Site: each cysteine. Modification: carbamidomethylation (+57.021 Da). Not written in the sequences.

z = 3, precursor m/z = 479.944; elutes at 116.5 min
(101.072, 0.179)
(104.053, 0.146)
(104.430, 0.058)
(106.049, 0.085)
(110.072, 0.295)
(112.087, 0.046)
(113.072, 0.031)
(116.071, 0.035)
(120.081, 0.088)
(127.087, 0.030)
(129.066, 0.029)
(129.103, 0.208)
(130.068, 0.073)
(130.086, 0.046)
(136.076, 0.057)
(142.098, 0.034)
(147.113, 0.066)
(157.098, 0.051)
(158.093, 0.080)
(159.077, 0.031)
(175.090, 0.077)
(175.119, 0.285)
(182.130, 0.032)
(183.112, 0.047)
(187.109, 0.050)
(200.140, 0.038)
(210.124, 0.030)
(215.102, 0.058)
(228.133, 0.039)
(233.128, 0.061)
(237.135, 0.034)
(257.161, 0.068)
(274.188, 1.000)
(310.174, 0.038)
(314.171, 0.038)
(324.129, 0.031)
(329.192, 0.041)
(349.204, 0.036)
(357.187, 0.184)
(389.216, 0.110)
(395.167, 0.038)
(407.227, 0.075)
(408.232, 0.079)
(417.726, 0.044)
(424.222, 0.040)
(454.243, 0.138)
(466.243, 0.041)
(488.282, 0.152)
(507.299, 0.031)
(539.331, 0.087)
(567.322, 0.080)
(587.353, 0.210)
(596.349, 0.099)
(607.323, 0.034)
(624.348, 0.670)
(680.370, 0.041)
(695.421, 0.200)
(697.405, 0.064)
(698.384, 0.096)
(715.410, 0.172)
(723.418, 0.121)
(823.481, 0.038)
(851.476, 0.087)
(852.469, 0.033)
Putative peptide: RAEPLGVQVVDVR (confidence 0.99)
Elemental formula: C62H108N20O19; Backbone bonds with an ion: 10 of 12; Protein: Protein HflC (L490_2998, A0ABR4RCF8); Residues: 155-167; Stretches of unproven order: R1-E3
Peak assignments:
(101.072, 0.179) = immonium Q
(104.053, 0.146) = ?
(104.430, 0.058) = ?
(106.049, 0.085) = ?
(110.072, 0.295) = ?
(112.087, 0.046) = immonium R-NH3
(113.072, 0.031) = ?
(116.071, 0.035) = ?
(120.081, 0.088) = ?
(127.087, 0.030) = ?
(129.066, 0.029) = ?
(129.103, 0.208) = int(GV-CO)
(130.068, 0.073) = ?
(130.086, 0.046) = ?
(136.076, 0.057) = ?
(142.098, 0.034) = ?
(147.113, 0.066) = ?
(157.098, 0.051) = int(GV)
(158.093, 0.080) = y_1-NH3
(159.077, 0.031) = ?
(175.090, 0.077) = ?
(175.119, 0.285) = y_1
(182.130, 0.032) = ?
(183.112, 0.047) = ?
(187.109, 0.050) = int(VD-CO)
(200.140, 0.038) = int(VQ-CO)
(210.124, 0.030) = ?
(215.102, 0.058) = int(VD)
(228.133, 0.039) = int(VQ)
(233.128, 0.061) = ?
(237.135, 0.034) = ?
(257.161, 0.068) = y_2-NH3
(274.188, 1.000) = y_2
(310.174, 0.038) = ?
(314.171, 0.038) = int(VVD)
(324.129, 0.031) = ?
(329.192, 0.041) = a_3
(349.204, 0.036) = y_6-H2O^2
(357.187, 0.184) = b_3
(389.216, 0.110) = y_3
(395.167, 0.038) = ?
(407.227, 0.075) = ?
(408.232, 0.079) = ?
(417.726, 0.044) = b_8-NH3^2
(424.222, 0.040) = ?
(454.243, 0.138) = b_4
(466.243, 0.041) = ?
(488.282, 0.152) = y_4
(507.299, 0.031) = ?
(539.331, 0.087) = a_5
(567.322, 0.080) = b_5
(587.353, 0.210) = y_5
(596.349, 0.099) = a_6
(607.323, 0.034) = b_6-NH3
(624.348, 0.670) = b_6
(680.370, 0.041) = ?
(695.421, 0.200) = a_7
(697.405, 0.064) = y_6-H2O
(698.384, 0.096) = y_6-NH3
(715.410, 0.172) = y_6
(723.418, 0.121) = b_7
(823.481, 0.038) = a_8
(851.476, 0.087) = b_8
(852.469, 0.033) = ?

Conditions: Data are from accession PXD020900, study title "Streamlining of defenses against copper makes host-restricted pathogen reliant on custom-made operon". Sample from Bordetella bronchiseptica. Experimental condition: material: cells; medium: Stainer-Scholte medium. For digestion, trypsin was used. The experiment used Q Exactive as its mass spectrometer.